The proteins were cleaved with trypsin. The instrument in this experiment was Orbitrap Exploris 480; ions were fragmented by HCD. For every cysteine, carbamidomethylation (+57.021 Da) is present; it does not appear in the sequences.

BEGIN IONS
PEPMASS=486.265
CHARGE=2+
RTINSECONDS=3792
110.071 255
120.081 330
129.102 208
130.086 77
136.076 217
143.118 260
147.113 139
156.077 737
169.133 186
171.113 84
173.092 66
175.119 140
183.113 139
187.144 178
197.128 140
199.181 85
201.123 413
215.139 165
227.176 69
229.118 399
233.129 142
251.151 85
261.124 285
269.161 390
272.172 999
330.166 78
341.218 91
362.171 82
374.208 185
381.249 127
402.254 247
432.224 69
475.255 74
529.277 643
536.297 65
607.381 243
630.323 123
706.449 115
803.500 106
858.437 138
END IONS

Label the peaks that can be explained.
{"110.07": "Imm-H", "136.08": "Imm-Y", "156.08": "y1+", "201.12": "a2+", "229.12": "b2+", "251.15": "y2-H2O+", "269.16": "y2+", "330.17": "DLT internal", "362.17": "TPY internal", "374.21": "PYL internal", "432.22": "y3+", "475.26": "LTPY internal", "529.28": "y4+", "630.32": "y5+", "858.44": "y7+"}

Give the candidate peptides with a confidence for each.
  IDLTPYLH (confidence 0.99)

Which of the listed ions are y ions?
y1, y2, y3, y4, y5 and y7.